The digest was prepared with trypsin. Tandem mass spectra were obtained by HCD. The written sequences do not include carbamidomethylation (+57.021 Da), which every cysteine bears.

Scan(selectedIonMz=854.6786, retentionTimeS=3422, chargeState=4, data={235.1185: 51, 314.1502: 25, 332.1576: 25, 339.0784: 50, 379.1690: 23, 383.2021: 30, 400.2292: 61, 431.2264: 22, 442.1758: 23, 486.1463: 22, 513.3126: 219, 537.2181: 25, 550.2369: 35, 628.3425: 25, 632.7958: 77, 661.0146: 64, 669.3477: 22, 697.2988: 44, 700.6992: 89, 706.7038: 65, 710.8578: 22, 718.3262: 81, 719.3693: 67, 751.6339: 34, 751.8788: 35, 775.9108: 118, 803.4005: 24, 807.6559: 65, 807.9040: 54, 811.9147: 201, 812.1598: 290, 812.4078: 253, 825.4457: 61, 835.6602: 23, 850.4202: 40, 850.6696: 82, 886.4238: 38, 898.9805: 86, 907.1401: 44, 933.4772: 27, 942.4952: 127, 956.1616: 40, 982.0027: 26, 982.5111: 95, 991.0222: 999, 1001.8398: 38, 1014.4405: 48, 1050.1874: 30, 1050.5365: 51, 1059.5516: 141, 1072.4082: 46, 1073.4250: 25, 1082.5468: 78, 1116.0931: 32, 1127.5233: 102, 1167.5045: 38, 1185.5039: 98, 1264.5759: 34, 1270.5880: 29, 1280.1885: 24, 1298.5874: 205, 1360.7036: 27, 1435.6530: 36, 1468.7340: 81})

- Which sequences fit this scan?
  GNPGSHFCGGTLIHPSFVLTAAHCLRDIPQR (prob. 0.99)

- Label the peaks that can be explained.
  400.2292 -> y(3), 513.3126 -> y(4), 628.3425 -> y(5), 719.3693 -> y(12)^2, 775.9108 -> y(13)^2, 825.4457 -> y(14)^2, 898.9805 -> y(15)^2, 942.4952 -> y(16)^2, 991.0222 -> y(17)^2, 661.0146 -> y(17)^3, 1059.5516 -> y(18)^2, 706.7038 -> y(18)^3, 1116.0931 -> y(19)^2, 1280.1885 -> y(23)^2, 907.1401 -> y(24)^3, 956.1616 -> y(25)^3, 1001.8398 -> y(26)^3, 811.9147 -> y(29)^4, 550.2369 -> b(6), 697.2988 -> b(7), 1185.5039 -> b(12), 1298.5874 -> b(13), 1435.6530 -> b(14), 718.3262 -> b(14)^2, 383.2021 -> y(3)-NH3, 710.8578 -> y(12)-NH3^2, 982.5111 -> y(17)-NH3^2, 1050.5365 -> y(18)-H2O^2, 1167.5045 -> b(12)-H2O, 1270.5880 -> a(13), 850.4202 -> precursor-NH3^4, 235.1185 -> int HP, 314.1502 -> int PSF-H2O, 332.1576 -> int PSF, 379.1690 -> int PGSH, 431.2264 -> int PSFV, 812.1598 -> y(29)^4 iso1, 812.4078 -> y(29)^4 iso2, 850.6696 -> precursor-NH3^4 iso1